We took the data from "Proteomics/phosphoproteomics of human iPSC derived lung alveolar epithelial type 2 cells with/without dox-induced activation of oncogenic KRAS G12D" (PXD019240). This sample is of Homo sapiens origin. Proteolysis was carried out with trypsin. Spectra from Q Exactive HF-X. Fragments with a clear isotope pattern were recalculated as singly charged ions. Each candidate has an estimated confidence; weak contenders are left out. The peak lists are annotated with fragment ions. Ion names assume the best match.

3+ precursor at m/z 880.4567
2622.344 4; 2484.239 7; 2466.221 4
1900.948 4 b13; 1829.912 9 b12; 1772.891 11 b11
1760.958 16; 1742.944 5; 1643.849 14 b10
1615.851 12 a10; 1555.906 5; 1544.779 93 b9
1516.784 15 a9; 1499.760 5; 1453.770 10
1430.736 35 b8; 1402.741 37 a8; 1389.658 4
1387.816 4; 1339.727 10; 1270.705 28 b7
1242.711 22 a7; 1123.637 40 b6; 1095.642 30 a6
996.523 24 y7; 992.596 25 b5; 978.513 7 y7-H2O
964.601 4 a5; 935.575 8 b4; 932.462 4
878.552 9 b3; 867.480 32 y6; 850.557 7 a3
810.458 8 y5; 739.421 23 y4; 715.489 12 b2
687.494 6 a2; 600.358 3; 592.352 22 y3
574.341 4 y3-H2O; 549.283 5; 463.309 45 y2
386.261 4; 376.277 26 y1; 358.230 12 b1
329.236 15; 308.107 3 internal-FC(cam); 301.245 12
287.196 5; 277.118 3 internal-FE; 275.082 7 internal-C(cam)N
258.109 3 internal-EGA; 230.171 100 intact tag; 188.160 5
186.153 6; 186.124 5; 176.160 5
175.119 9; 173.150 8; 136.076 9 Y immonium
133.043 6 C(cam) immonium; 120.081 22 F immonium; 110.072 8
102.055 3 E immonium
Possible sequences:
1. (tmt)-QK(tmt)YGGMFC(cam)NVEGAFESK(tmt) [0.99]
PTMs: a TMT 6/10/11-plex tag on the N-terminus, a TMT 6/10/11-plex tag on K2, carbamidomethylation on C8 and a TMT 6/10/11-plex tag on K17 | Chemical formula: C109[13C]12H186N25[15N]3O33S2 | Precursor mass error: -0.4 ppm | Intensity explained: 82% | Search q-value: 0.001 | Protein's organism: Homo sapiens | Precursor neutral mass: 2638.348 Da | Stretches of unproven order: none